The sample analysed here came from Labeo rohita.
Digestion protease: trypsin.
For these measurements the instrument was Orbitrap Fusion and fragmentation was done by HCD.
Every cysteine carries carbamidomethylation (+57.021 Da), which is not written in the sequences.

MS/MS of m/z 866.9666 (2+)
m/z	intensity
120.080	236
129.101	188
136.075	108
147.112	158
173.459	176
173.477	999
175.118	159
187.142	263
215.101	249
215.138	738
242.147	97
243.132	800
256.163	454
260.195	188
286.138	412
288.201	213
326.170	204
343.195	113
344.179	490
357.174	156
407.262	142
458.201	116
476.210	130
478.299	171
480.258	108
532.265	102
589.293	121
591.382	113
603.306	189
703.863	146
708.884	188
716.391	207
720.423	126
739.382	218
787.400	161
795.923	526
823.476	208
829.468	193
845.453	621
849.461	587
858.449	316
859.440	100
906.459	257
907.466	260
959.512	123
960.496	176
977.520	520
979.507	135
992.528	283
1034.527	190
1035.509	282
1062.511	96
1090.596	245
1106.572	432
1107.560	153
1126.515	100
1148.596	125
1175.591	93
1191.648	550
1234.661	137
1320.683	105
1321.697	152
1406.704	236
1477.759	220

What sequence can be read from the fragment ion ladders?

The precursor's neutral mass is 1731.919 Da, given m/z 866.9666 and charge 2+.

y series, reading in from the C-terminus, initial value water plus a proton (19.018):
y1 175.118: +156.100 = R
y2 288.201: +113.083 = L/I
y4 532.265: +244.064 = a gap that fits D + E (order open)
y5 603.306: +71.041 = A
y6 716.391: +113.085 = L/I
y7 829.468: +113.077 = L/I
y8 992.528: +163.060 = Y
y9 1106.572: +114.044 = N
y10 1234.661: +128.089 = K
y12 1406.704: +172.043 = a gap that fits D + G (order open)
y13 1477.759: +71.055 = A
Gap from the last y ion to MH+: 255.17 = a gap that fits R + V (order open)

From these steps alone: [255.17 Da]A[172.043 Da]KNYLLA[244.064 Da]LR. Read L as L or I.

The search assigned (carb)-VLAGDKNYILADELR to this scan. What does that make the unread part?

The gap of 255.17 is (carb)-VL, calculated 255.158.
The gap of 172.043 is GD, calculated 172.048.
The gap of 244.064 is DE, calculated 244.070.
Calculated mass 1731.916 Da; observed 1731.919 Da.

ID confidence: 0.85
Ions assigned: 136.075 (immonium Y), 175.118 (y(1)), 242.147 (internal LAG), 256.163 (b(2)), 288.201 (y(2)), 357.174 (internal LAGD), 532.265 (y(4)), 603.306 (y(5)), 703.863 (y(12)++), 716.391 (y(6)), 739.382 (y(13)++), 787.400 (y(14)-NH3++), 795.923 (y(14)++), 829.468 (y(7)), 858.449 (precursor-NH3++), 992.528 (y(8)), 1106.572 (y(9)), 1234.661 (y(10)), 1406.704 (y(12)), 1477.759 (y(13))